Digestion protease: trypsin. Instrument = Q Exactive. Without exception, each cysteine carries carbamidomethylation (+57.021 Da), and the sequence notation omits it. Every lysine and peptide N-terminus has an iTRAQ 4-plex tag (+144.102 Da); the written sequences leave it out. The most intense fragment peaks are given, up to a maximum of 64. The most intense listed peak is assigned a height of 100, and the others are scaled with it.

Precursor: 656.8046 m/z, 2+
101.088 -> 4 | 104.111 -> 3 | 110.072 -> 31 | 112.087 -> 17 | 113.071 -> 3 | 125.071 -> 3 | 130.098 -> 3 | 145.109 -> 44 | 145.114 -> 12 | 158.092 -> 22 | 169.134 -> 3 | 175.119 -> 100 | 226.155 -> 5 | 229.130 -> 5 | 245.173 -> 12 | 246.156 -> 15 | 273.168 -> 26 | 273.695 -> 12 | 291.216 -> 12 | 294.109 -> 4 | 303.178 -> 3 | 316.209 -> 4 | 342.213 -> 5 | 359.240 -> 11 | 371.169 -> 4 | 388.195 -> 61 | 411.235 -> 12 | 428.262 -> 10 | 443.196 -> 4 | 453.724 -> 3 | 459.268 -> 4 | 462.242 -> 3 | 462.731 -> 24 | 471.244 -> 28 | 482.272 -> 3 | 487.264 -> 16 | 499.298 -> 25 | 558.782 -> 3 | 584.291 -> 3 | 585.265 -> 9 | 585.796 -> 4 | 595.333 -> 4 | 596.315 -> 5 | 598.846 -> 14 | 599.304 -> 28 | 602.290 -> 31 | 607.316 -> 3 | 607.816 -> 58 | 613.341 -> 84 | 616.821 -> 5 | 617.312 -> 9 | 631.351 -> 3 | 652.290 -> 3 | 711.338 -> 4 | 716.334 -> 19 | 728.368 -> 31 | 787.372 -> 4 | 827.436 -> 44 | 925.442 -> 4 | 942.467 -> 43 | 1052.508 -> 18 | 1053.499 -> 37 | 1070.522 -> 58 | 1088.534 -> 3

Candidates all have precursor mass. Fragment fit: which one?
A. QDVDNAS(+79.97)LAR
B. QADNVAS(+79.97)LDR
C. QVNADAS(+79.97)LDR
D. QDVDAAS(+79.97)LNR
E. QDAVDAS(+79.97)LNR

Candidate A: QDVDNAS(+79.97)LAR.

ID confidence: 99%
Peak annotations:
- 175.119: y1
- 246.156: y2
- 359.240: y3
- 273.168: b1
- 388.195: b2
- 487.264: b3
- 602.290: b4
- 716.334: b5
- 787.372: b6
- 158.092: y1-17
- 229.130: y2-17
- 342.213: y3-17
- 428.262: y4-98
- 499.298: y5-98
- 613.341: y6-98
- 728.368: y7-98
- 827.436: y8-98
- 942.467: y9-98
- 371.169: b2-17
- 585.265: b4-17
- 245.173: a1
- 459.268: a3
- 607.816: prec-98(2+)
- 112.087: immonium R-17
- 145.109: intact tag